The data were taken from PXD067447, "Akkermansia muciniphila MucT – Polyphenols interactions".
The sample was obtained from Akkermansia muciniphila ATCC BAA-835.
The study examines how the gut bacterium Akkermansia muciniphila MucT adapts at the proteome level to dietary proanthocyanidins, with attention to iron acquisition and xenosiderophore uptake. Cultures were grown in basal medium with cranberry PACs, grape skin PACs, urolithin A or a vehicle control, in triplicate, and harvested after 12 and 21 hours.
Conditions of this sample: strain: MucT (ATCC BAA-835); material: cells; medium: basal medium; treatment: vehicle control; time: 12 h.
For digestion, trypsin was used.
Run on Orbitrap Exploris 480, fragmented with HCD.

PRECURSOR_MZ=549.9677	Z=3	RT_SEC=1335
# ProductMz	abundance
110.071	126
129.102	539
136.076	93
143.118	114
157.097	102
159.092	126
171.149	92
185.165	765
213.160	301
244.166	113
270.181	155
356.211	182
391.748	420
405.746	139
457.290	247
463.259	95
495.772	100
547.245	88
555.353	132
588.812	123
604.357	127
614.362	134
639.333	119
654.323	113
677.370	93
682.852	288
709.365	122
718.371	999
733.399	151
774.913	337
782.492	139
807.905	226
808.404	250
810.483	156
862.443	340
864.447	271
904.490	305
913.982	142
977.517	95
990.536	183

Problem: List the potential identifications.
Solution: VLASTWKEEFPGRK
Conf.: 99%
Not ruled out: none in contention

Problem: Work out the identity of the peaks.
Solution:
y1-H2O 129.102
W immonium 159.092
a2 185.165
b2 213.160
y4 457.290
y8(2+) 495.772
y9(2+) 588.812
y5 604.357
y10(2+) 639.333
y11(2+) 682.852
y12-H2O(2+) 709.365
y12(2+) 718.371
y6 733.399
y13(2+) 774.913
y7 862.443
y8 990.536
Likely co-fragmented peptide: SIRKEPVPSLSVPDHPLTPK, charge 4, m/z 550.06; its peaks: y2 244.166, y5 555.353, b5 614.362, b7 810.483, y8 904.490